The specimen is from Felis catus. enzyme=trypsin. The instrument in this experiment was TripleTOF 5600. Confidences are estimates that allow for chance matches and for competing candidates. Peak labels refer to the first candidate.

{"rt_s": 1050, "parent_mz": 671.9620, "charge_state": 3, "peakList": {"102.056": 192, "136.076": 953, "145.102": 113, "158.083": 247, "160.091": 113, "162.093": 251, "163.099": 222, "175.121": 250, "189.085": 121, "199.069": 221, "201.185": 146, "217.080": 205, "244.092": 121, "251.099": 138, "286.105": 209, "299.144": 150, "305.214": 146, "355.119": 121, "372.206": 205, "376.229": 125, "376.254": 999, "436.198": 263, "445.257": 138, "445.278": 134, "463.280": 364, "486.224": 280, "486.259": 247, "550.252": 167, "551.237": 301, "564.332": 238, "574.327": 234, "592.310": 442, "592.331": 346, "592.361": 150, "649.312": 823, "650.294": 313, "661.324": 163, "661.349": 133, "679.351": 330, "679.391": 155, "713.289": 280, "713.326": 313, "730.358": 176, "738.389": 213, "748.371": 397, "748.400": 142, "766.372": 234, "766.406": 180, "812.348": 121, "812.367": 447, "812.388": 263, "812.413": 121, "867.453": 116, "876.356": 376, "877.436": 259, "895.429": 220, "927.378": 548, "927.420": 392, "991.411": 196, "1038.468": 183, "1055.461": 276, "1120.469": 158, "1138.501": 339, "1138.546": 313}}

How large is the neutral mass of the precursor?
Neutral mass = 3 × (m/z − 1.00728) = 2012.864 Da.

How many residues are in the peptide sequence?
It has 14 residues.

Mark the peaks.
| m/z | ion |
|---|---|
| 376.25 | b1 |
| 136.08 | imm Y |
| 812.37 | y6-64 |
| 748.37 | b5-18 |
| 876.36 | y6 |
| 463.28 | b2 |
| 592.33 | b3 |
| 1138.50 | b8 |
| 679.35 | b4 |
| 436.20 | y3 |
| 877.44 | b6-18 |
| 175.12 | y1 |
| 564.33 | a3 |
| 895.43 | b6 |
| 991.41 | y7 |
| 102.06 | imm E |
| 305.21 | whole tag |
| 445.28 | b2-18 |
| 661.35 | b4-18 |

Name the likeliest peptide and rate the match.
[iTRAQ8plex]-ASESSEQDYYNNM[Oxidation]R - 99%

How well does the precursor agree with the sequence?
The expected m/z is 671.9636, making the error -2.3 ppm.

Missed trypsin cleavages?
It has none.